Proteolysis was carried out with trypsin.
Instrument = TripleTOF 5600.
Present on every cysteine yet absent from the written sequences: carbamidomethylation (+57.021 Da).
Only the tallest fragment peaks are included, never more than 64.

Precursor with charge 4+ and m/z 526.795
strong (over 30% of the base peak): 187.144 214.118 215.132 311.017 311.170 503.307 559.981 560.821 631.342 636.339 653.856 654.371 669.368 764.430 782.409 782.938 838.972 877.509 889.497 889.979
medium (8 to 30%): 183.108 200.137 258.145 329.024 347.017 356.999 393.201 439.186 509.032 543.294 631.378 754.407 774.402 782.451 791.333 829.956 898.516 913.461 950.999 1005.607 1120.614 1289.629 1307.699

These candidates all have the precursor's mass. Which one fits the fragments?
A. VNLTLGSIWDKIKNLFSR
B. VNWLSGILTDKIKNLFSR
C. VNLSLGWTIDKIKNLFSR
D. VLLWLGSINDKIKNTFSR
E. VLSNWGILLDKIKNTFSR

VNLTLGSIWDKIKNLFSR (A).

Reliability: near certain
Peak identities: 838.972 is y14++, 653.856 is y10++, 214.118 is b2, 782.938 is b14-H2O++, 764.430 is y6, 636.339 is y5, 877.509 is y7, 889.497 is y15++, 560.821 is y9++, 503.307 is y8++, 1120.614 is y9, 1005.607 is y8, 829.956 is y14-H2O++